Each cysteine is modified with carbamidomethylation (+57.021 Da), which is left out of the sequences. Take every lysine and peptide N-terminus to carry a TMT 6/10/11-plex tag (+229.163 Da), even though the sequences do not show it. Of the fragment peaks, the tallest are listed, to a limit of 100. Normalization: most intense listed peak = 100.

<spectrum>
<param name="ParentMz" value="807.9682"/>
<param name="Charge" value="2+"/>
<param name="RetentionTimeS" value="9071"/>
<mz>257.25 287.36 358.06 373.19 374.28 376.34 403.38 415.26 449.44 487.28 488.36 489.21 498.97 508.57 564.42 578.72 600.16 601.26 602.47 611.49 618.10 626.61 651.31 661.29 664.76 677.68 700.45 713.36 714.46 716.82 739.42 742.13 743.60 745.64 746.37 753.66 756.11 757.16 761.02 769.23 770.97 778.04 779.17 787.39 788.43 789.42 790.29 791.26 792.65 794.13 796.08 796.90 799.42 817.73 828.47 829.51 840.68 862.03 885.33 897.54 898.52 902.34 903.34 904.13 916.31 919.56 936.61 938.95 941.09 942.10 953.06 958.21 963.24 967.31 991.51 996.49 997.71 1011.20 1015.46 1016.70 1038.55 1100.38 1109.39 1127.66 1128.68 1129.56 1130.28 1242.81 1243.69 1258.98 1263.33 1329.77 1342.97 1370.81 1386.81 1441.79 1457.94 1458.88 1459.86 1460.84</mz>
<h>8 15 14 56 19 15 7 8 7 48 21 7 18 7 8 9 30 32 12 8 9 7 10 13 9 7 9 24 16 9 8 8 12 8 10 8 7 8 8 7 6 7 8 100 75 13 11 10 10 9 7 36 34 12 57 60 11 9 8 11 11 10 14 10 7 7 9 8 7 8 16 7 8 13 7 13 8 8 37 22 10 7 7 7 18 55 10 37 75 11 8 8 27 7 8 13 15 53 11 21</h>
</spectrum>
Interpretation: GAELIDSVLDVVR - high
PTMs: only the fixed ones; Elemental formula: C68[13C]4H124N17[15N]O23; Monoisotopic mass: 1613.9191 Da; Precursor error: +1.7 ppm; Backbone bonds with an ion: 10 of 12; Specificity: one end was not made by the enzyme; Stretches of unproven order: V11-R13
Identified fragments:
- y7, 787.39
- b6, 828.47
- y3, 373.19
- b3, 487.28
- y9, 1015.46
- b10, 1242.81
- y5, 601.26
- b4, 600.16
- b5, 713.36
- y3 M+1, 374.28
- y10, 1128.68
- b1, 287.36
- b2, 358.06
- b8-H2O, 996.49
- b7-H2O, 897.54
- y8, 902.34
- y12²⁺, 664.76
- y6, 700.45
- y8-NH3, 885.33
- b9, 1127.66

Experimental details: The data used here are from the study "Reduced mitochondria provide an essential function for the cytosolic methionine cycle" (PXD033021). The analysed material came from Paratrimastix pyriformis. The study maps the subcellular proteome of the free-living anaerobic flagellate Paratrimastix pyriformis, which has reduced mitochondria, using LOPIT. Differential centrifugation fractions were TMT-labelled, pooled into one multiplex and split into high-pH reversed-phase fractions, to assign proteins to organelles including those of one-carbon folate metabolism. Experimental condition: material: cells; tmt channels: differential centrifugation subcellular fractions (LOPIT). Protein cleavage by trypsin. Instrument used: Orbitrap Fusion. Fragmentation used: CID. MS2 resolution: low (0.5 m/z tolerance).